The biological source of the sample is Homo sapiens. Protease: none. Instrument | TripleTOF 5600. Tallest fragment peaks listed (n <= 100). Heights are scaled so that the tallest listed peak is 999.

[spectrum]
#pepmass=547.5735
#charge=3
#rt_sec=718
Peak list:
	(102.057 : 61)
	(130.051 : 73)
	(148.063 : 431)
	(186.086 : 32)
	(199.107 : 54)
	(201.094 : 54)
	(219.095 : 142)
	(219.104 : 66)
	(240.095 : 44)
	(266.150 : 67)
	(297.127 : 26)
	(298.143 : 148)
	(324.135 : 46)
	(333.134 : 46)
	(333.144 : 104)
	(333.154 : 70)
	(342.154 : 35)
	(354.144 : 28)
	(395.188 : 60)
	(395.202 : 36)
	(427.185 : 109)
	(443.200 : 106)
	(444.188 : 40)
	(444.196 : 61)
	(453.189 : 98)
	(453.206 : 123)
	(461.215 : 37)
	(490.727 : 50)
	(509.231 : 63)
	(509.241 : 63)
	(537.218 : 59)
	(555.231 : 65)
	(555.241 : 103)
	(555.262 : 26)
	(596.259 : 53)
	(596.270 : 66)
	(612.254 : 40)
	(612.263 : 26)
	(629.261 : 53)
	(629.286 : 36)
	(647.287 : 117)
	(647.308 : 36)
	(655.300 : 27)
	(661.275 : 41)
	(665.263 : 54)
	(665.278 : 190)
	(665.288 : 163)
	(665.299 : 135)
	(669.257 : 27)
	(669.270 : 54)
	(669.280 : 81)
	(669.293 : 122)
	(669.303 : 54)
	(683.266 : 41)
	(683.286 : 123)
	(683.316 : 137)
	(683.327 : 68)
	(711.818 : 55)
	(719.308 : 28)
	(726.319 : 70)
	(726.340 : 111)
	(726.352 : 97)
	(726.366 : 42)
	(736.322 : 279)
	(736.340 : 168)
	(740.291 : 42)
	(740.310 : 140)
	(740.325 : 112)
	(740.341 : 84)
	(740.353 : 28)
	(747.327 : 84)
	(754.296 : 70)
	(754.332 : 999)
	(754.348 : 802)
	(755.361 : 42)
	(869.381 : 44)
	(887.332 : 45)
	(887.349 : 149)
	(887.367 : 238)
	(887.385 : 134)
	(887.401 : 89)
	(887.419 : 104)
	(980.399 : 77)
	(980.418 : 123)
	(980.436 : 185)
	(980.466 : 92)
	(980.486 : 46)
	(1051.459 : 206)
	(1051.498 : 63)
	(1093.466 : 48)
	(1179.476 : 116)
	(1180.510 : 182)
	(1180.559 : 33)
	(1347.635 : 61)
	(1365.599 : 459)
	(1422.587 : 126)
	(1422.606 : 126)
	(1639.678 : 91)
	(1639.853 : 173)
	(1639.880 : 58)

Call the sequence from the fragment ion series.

The precursor sits at m/z 547.5735 with charge 3+, so the neutral mass is 1639.699 Da.

The y ladder begins at 19.018 (water plus a proton) and is read from the C-terminus:
y1 148.063: +129.045 = E
y2 219.095: +71.032 = A
y(n) 333.144: +114.049 = maybe N, or G + G
y(n) 461.215: +128.071 = Q
y(n) 661.275: +200.060 = perhaps A + E, or C + P (order unknown)
y(n) 887.367: +226.092 = perhaps E + P (order unknown)
Interval from the last y ion to the full peptide (MH+): 753.34 = residues not identified by this step

b ions in order from the N-terminus, measured from a proton (1.007):
b(n) 266.150: +265.143 = perhaps H + K (order unknown)
b(n) 395.188: +129.038 = E
b(n) 509.231: +114.043 = N
b(n) 596.270: +87.039 = S
b(n) 683.286: +87.016 = S
b(n) 754.332: +71.046 = A
b(n) 980.436: +226.104 = perhaps E + P (order unknown)
b(n) 1051.459: +71.023 = A
b(n) 1180.510: +129.051 = E
b(n) 1365.599: +185.089 = perhaps A + N, or G + Q (order unknown)
b(n) 1422.606: +57.007 = G
Remainder from the last b ion to MH+ minus water: 200.09 = perhaps A + E (order unknown)

Between the cleavages of b 1365.599 and y 333.144, by the precursor mass: 57.03 = G

Together the steps give [265.143]ENSSA[226.104]AEQGGAE, with each open stretch written as its mass.

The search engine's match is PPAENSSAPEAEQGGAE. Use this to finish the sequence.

265.143 = PPA (calculated 265.143)
226.104 = PE (calculated 226.095)
Its calculated mass is 1639.696 Da, and the precursor gives 1639.699.

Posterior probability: 0.99
What each peak is: 102.057 immonium E | 130.051 y1-H2O | 148.063 y1 | 186.086 internal QG | 201.094 y2-H2O | 219.095 y2 | 266.150 b3 | 298.143 internal PAE | 333.144 y4 | 395.188 b4 | 427.185 internal PEAE | 443.200 y5-H2O | 444.188 y5-NH3 | 444.196 y5-H2O iso1 | 461.215 y5 | 509.231 b5 | 555.241 internal PEAEQ | 596.270 b6 | 612.263 internal PEAEQG | 655.300 a7 | 661.275 y7 | 665.288 b7-H2O | 683.286 b7 | 726.340 a8 | 736.322 b8-H2O | 754.332 b8 | 869.381 y9-H2O | 887.367 y9 | 980.436 b10 | 1051.459 b11 | 1180.510 b12 | 1365.599 b14 | 1422.606 b15